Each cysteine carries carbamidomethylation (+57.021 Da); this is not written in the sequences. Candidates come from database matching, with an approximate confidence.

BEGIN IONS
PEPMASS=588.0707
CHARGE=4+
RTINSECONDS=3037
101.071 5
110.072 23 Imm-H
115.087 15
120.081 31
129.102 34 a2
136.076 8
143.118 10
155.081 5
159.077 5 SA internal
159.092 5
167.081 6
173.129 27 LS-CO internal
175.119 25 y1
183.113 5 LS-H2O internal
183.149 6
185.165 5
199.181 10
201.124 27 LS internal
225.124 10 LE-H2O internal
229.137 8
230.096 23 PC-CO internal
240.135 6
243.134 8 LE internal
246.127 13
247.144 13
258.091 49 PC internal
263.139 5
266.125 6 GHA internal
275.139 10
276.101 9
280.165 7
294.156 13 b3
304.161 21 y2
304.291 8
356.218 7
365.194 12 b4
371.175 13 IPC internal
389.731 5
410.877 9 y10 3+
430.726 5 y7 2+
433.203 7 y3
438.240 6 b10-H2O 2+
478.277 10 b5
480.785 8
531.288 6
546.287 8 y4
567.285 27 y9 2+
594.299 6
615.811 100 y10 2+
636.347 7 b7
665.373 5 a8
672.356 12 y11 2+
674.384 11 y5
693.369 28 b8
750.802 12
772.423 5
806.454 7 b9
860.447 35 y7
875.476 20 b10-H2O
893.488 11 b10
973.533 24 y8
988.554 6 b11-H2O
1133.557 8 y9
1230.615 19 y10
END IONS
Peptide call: VGHALSAGLSLIPCIGEKLEER
How sure: 99%
Formula: C102H173N29O32S
Precursor error: +0.6 ppm
Matched intensity: 74%
Cleavages seen: 17 of 21
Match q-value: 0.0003
Residues the ladder does not order: V1-H3, S6-A7, G16-E17

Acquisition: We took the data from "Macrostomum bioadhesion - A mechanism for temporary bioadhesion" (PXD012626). The sample was obtained from Macrostomum lignano. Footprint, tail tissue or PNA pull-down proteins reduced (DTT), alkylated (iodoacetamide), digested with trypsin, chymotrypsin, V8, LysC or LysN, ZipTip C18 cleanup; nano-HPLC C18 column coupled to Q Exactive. Conditions of this sample: strain: DV1. Peptides were generated by digestion with trypsin. Setup: Q Exactive, HCD.